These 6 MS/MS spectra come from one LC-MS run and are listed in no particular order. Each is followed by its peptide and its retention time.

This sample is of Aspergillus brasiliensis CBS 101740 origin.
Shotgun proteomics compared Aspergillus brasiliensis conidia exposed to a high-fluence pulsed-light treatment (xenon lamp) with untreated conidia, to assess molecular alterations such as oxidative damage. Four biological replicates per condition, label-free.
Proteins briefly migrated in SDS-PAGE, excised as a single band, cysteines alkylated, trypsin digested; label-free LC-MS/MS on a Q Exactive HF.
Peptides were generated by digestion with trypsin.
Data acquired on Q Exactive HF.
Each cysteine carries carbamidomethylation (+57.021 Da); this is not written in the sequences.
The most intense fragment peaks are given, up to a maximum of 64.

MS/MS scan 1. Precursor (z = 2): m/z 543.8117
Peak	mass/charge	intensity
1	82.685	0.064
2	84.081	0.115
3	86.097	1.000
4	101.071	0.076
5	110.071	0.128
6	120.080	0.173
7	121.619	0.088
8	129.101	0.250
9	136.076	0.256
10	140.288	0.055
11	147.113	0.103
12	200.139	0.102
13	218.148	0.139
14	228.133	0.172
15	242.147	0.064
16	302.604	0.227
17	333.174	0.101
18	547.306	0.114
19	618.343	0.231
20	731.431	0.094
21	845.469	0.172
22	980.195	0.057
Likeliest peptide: GAINIATIDAK (99%)
Ions assigned: imm. K-NH3 = 84.081; imm. L/I = 86.097; a2 = 101.071; y1-H2O = 129.101; y1 = 147.113; y2-H2O = 200.139; y2 = 218.148; IN internal = 228.133; b3 = 242.147; y3 = 333.174; y5 = 547.306; y6 = 618.343; y7 = 731.431; y8 = 845.469
tR = 42.5 min

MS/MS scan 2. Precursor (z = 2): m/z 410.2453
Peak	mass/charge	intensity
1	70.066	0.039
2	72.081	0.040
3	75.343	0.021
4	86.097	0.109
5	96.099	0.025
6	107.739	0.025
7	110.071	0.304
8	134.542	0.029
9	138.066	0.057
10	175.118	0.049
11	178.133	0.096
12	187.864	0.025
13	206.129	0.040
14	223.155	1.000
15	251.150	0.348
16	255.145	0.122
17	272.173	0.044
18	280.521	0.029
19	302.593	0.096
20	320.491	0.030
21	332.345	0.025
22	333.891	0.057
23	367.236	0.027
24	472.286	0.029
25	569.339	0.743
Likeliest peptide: HIPSIPR (95%)
Ions assigned: imm. P = 70.066; imm. L/I = 86.097; imm. H = 110.071; y1 = 175.118; a2 = 223.155; b2 = 251.150; y2-NH3 = 255.145; y2 = 272.173; y4 = 472.286; y5 = 569.339
tR = 18.5 min

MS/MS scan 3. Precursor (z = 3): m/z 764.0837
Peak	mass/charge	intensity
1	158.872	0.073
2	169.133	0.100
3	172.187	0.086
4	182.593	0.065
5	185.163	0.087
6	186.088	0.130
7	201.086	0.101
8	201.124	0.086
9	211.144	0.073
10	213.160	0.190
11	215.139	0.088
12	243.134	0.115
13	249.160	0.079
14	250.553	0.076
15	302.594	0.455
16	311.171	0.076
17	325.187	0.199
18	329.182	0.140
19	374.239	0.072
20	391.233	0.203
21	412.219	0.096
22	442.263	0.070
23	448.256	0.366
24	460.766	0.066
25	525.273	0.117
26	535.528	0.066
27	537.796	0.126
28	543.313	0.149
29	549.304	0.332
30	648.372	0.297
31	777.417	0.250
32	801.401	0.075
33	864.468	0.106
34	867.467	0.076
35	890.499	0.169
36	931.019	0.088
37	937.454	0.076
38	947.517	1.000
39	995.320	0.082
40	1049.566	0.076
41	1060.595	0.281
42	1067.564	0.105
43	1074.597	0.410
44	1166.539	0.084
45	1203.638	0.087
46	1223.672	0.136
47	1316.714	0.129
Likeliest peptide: LSQLTPVQAEYLGLEVTGPFK (99%)
Ions assigned: AE internal = 201.086; b2 = 201.124; LT internal = 215.139; LE internal = 243.134; b3-H2O = 311.171; PVQ internal = 325.187; b3 = 329.182; y3 = 391.233; b4 = 442.263; y4 = 448.256; b5 = 543.313; y5 = 549.304; y6 = 648.372; y7 = 777.417; y8 = 890.499; y9 = 947.517; b10-H2O = 1049.566; y10 = 1060.595; b10 = 1067.564; y11 = 1223.672
tR = 81.7 min

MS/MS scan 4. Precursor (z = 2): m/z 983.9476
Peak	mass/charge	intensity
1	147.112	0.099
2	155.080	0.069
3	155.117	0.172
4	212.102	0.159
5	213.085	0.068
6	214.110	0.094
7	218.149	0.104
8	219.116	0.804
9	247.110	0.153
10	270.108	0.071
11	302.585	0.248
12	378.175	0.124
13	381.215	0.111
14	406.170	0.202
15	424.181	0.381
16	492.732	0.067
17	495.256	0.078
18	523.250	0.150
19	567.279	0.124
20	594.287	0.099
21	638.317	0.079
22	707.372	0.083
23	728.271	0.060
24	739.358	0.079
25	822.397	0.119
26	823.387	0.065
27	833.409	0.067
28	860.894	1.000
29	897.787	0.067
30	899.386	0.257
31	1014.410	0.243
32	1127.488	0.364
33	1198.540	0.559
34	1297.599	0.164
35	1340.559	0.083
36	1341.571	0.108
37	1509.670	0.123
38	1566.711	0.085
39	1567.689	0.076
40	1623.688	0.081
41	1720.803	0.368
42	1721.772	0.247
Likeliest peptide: M[Oxidation]VPGGPDVALDCTAGEYAK (99%)
Ions assigned: y1 = 147.112; PG internal = 155.080; PGG internal = 212.102; PD internal = 213.085; y2 = 218.149; a2 = 219.116; b2 = 247.110; GPD internal = 270.108; y3 = 381.215; PGGPD internal = 424.181; PGGPDV internal = 523.250; y5 = 567.279; y6 = 638.317; y7 = 739.358; b9-H2O = 822.397; y17++ = 860.894; y8 = 899.386; y9 = 1014.410; y10 = 1127.488; y11 = 1198.540; y12 = 1297.599; y14 = 1509.670; y15 = 1566.711; y17 = 1720.803
tR = 49.7 min

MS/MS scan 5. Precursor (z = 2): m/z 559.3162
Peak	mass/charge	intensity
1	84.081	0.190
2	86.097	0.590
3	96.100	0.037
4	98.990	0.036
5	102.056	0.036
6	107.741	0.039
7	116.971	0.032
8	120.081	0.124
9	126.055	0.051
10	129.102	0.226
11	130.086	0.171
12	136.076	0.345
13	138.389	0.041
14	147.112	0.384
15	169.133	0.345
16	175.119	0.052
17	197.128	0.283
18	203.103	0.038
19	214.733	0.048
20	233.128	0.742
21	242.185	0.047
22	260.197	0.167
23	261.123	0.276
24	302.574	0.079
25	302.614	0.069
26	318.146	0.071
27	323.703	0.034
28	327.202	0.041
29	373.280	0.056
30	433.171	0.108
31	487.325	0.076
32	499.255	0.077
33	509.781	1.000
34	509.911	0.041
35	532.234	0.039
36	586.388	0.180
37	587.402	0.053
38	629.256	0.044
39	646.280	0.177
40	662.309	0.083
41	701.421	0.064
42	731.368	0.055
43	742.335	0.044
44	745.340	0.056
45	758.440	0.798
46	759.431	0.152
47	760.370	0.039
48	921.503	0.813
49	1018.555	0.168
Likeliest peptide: VPYGDVNLLK (99%)
Ions assigned: imm. K-NH3 = 84.081; imm. L/I = 86.097; y1-H2O = 129.102; y1-NH3 = 130.086; imm. Y = 136.076; y1 = 147.112; a2 = 169.133; b2 = 197.128; PY-CO internal = 233.128; y2-H2O = 242.185; y2 = 260.197; PY internal = 261.123; PYG internal = 318.146; VNL internal = 327.202; y3 = 373.280; PYGD internal = 433.171; y4 = 487.325; y9++ = 509.781; b5 = 532.234; y5 = 586.388; PYGDVN internal = 646.280; y6 = 701.421; y7 = 758.440; y8 = 921.503; y9 = 1018.555
tR = 50.5 min

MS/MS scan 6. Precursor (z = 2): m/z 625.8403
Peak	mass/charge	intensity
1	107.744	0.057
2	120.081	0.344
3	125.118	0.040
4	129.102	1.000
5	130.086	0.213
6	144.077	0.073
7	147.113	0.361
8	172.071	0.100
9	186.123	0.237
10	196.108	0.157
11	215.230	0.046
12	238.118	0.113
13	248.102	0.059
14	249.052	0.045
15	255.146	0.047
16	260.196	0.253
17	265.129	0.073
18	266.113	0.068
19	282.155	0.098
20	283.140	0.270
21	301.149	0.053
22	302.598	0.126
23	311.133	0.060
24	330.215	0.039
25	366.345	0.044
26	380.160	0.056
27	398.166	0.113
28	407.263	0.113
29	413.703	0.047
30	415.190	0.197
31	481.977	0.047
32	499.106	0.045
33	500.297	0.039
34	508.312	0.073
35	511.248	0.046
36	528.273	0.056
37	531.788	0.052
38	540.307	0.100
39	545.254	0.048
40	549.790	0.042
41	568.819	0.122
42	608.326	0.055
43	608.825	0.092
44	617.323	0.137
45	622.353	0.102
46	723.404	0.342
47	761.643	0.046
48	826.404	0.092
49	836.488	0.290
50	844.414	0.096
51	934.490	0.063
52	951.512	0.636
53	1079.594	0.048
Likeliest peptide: NGKDLTNTFLK (99%)
Ions assigned: imm. F = 120.081; y1-H2O = 129.102; y1-NH3 = 130.086; a2 = 144.077; y1 = 147.113; b2 = 172.071; GK internal = 186.123; y2 = 260.196; b3-H2O = 282.155; b3-NH3 = 283.140; GKD internal = 301.149; b4-NH3 = 398.166; y3 = 407.263; b8-H2O++ = 413.703; b4 = 415.190; y4 = 508.312; b5-NH3 = 511.248; b5 = 528.273; y9-NH3++ = 531.788; y9++ = 540.307; y10++ = 568.819; p-NH3++ = 617.323; y5 = 622.353; y6 = 723.404; b8-H2O = 826.404; y7 = 836.488; b8 = 844.414; y8-NH3 = 934.490; y8 = 951.512; y9 = 1079.594
tR = 32.4 min